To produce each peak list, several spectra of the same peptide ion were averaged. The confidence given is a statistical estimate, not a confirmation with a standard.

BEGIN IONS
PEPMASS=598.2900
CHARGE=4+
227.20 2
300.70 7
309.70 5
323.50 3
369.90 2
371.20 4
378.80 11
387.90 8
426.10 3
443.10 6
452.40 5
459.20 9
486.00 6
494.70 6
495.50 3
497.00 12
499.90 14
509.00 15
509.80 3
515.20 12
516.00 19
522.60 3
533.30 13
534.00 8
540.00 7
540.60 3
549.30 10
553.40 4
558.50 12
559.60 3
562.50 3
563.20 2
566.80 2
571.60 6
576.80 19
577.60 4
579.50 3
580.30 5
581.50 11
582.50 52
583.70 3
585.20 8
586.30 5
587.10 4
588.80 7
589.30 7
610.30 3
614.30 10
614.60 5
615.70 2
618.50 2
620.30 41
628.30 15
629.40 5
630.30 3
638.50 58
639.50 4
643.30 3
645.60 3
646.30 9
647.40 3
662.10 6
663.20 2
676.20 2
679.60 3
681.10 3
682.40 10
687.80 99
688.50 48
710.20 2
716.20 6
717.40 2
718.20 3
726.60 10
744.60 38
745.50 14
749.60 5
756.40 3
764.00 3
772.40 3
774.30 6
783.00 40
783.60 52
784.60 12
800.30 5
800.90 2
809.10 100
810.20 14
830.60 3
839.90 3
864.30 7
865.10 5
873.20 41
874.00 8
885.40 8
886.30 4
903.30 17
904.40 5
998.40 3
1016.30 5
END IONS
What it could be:
- WQKTDDELCRHSM[+15.9949]SFILHK | good
PTMs: oxidation on M13
Formula: C104H160N30O31S2
Explained intensity: 33%
Protein: N-terminal Xaa-Pro-Lys N-methyltransferase 2 (Ntmt2, D3ZVR1)
Location: 14-32
Organism: Rattus norvegicus
Peak identities:
mz,ion
459.20,y11^3
509.00,b8^2
549.30,y9-18^2
558.50,y9^2
638.50,b10^2
687.80,y11^2
744.60,y12^2 or y6
774.30,b6
809.10,y13^2
903.30,b7
904.40,b7 13C

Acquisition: Origin (species): Rattus norvegicus. The spectra were recorded with CID fragmentation. Low-resolution MS/MS; allow 0.5 m/z on fragment masses.